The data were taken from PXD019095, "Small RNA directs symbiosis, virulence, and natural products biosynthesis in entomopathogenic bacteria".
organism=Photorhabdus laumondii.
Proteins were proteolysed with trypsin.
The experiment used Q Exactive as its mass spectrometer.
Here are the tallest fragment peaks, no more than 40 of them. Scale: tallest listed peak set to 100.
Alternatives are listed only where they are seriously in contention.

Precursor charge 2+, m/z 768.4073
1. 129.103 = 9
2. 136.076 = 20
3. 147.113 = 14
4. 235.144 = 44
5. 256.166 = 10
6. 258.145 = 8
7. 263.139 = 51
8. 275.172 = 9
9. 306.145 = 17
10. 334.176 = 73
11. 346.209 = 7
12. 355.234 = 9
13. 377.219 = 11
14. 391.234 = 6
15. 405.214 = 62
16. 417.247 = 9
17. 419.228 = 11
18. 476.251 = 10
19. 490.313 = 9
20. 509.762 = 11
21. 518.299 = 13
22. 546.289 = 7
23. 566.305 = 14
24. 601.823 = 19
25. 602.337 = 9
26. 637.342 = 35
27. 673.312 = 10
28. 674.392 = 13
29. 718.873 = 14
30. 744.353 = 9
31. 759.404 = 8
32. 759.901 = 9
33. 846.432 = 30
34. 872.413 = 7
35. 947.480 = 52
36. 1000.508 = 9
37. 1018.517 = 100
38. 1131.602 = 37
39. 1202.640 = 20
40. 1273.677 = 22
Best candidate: VYAAIATGDKEAAQK
Certainty: 99%
Competing matches: none close
Theoretical neutral mass: 1534.7991 Da | Error: +0.6 ppm | Share of listed intensity explained: 90% | Bond coverage: 12 of 14 | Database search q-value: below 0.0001 | From protein: Small ribosomal subunit protein bS20 (rpsT, Q7N8X4) | Organism: Photorhabdus laumondii | Measured neutral mass: 1534.800 Da
Labelled peaks:
1. 129.103 = 9 y1-18
2. 136.076 = 20 imm. Y
3. 147.113 = 14 y1
4. 235.144 = 44 a2
5. 256.166 = 10 int. AAI
6. 258.145 = 8 y2-17
7. 263.139 = 51 b2
8. 275.172 = 9 y2
9. 306.145 = 17 int. YAA
10. 334.176 = 73 b3
11. 346.209 = 7 y3
12. 355.234 = 9 unknown
13. 377.219 = 11 a4
14. 391.234 = 6 unknown
15. 405.214 = 62 b4
16. 417.247 = 9 y4
17. 419.228 = 11 int. YAAI
18. 476.251 = 10 unknown
19. 490.313 = 9 unknown
20. 509.762 = 11 y10(2+)
21. 518.299 = 13 b5
22. 546.289 = 7 y5
23. 566.305 = 14 y11(2+)
24. 601.823 = 19 y12(2+)
25. 602.337 = 9 unknown
26. 637.342 = 35 y13(2+)
27. 673.312 = 10 unknown
28. 674.392 = 13 unknown
29. 718.873 = 14 y14(2+)
30. 744.353 = 9 unknown
31. 759.404 = 8 p-18(2+)
32. 759.901 = 9 p-17(2+)
33. 846.432 = 30 y8
34. 872.413 = 7 unknown
35. 947.480 = 52 y9
36. 1000.508 = 9 y10-18
37. 1018.517 = 100 y10
38. 1131.602 = 37 y11
39. 1202.640 = 20 y12
40. 1273.677 = 22 y13